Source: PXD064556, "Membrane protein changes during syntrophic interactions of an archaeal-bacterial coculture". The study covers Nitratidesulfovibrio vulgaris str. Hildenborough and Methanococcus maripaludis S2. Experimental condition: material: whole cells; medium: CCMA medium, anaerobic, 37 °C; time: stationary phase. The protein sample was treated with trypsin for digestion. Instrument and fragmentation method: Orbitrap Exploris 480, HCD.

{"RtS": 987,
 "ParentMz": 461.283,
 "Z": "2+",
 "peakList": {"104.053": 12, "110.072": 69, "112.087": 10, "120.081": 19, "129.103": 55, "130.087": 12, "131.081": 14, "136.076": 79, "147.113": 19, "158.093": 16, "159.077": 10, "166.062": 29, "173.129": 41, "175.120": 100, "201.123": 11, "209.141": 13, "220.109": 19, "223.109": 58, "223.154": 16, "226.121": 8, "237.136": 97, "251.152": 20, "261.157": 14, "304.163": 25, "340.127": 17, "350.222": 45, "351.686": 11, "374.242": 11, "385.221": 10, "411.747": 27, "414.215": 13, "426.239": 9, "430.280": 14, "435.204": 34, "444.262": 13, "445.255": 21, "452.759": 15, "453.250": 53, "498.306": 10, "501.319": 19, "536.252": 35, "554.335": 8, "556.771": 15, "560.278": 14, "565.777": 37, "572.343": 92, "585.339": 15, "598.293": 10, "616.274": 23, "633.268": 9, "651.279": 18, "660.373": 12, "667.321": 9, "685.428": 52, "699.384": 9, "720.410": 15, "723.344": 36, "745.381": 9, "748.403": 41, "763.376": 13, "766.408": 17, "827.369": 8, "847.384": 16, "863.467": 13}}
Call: VHIPTLNK (almost certain, 99%)
Modifications: none; Chemical formula: C42H72N12O11; Explained intensity: 32%; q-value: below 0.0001; Source protein: PilZ domain-containing protein (DVU_0240, Q72FH3); Protein positions: 94-101; Species: Nitratidesulfovibrio vulgaris; Precursor neutral mass: 920.551 Da
Fragment matches: b2 (237.136); y5 (572.343); imm(H) (110.072); y1-H2O (129.103); y6 (685.428); b3 (350.222); y7++ (411.747); y1 (147.113); y2 (261.157); a2 (209.141); y1-NH3 (130.087); y3 (374.242); internal-PTLN (426.239); y5-H2O (554.335)
Further peaks fit a co-eluting peptide: YLHSDIDTMER, charge 3, m/z 460.55; its peaks: y1 (175.120); y2 (304.163); b3 (414.215); y3 (435.204); y4 (536.252); b5 (616.274); y5 (651.279)